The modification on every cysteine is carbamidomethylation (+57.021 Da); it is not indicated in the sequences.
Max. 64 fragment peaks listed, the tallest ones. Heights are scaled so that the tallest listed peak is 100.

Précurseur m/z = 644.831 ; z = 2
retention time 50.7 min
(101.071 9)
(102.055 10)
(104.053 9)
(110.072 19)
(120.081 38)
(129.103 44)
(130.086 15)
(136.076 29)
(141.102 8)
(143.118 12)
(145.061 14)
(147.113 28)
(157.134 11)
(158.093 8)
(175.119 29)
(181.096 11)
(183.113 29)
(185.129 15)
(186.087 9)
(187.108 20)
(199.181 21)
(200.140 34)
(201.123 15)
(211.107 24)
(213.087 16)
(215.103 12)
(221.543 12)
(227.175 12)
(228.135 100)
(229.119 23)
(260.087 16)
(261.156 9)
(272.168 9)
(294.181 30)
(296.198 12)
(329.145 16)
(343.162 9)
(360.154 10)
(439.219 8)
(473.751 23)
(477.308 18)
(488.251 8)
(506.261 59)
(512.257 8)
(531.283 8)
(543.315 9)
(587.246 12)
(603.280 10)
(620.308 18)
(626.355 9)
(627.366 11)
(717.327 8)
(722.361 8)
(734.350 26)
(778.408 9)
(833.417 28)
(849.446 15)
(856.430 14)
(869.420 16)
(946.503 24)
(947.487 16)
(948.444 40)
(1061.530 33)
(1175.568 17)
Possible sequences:
1. INLDVNNPDFK	confident
Modified residues: none | Chemical formula: C57H89N15O19 | Monoisotopic mass: 1287.6459 Da | Explained intensity: 57% | Protein's organism: Homo sapiens | Stretches of unproven order: P8-D9
Peak identities:
120.081	imm. F
129.103	y1-H2O+
130.086	y1-NH3+
147.113	y1+
187.108	int. DV-CO
200.140	a2+
201.123	int. LD-CO
211.107	b2-NH3+
213.087	int. PD
215.103	int. DV
228.135	b2+
229.119	int. LD
294.181	y2+
329.145	int. DVN
343.162	int. NLD
360.154	int. PDF
439.219	b4-NH3+
488.251	y4-H2O+
506.261	y4+
603.280	y5-NH3+
620.308	y5+
717.327	y6-NH3+
734.350	y6+
833.417	y7+
948.444	y8+
1061.530	y9+
1175.568	y10+

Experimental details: Sample source (organism): Homo sapiens. Recorded for this sample: material: liver tissue; method: LC-MS/MS, Q Exactive HF. Ion dissociation was performed by HCD.